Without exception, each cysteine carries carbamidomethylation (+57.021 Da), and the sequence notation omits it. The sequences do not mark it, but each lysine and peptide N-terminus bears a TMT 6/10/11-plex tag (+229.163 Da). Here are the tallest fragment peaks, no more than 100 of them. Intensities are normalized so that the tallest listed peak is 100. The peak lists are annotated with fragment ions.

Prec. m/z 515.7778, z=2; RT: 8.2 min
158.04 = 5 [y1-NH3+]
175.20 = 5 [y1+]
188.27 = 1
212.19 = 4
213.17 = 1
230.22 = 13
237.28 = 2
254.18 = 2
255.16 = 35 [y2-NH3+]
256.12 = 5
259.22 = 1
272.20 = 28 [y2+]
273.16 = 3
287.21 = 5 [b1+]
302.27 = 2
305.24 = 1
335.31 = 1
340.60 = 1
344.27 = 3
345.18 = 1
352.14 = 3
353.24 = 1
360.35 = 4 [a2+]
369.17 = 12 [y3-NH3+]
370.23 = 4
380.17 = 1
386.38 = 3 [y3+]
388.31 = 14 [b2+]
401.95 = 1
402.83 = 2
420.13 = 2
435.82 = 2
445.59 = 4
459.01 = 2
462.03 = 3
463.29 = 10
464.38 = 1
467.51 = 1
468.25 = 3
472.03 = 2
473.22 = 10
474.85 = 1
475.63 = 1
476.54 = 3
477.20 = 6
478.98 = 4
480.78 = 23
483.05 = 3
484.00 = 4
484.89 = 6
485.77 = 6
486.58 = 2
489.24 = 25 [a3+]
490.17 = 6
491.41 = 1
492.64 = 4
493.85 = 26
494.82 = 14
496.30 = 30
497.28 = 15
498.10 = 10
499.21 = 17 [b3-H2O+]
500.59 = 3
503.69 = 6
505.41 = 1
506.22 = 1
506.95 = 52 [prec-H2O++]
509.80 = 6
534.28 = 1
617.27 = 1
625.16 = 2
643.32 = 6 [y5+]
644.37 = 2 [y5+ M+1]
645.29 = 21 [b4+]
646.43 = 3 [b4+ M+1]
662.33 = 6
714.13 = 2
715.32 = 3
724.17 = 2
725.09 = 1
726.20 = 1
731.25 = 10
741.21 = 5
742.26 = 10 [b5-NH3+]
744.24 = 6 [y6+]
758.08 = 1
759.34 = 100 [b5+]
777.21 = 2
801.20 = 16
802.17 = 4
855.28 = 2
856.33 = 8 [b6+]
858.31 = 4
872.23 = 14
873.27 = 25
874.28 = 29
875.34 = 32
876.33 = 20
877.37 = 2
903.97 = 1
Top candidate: GTEQNPR - 0.90
PTMs: only the fixed ones
Formula: C39[13C]4H72N13[15N]O15
Calculated monoisotopic mass: 1029.5406 Da
Precursor mass error: +0.4 ppm
Bonds covered: 5 of 6
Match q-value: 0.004
Protein match: Sodium channel modifier 1 (Scnm1, Q8K136)
Taxon: Mus musculus

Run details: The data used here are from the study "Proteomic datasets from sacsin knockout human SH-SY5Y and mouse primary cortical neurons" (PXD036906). The sample derives from Mus musculus. Cleavage enzyme: trypsin. Fragmentation: CID. Fragment masses are of low resolution, good to about 0.5 m/z.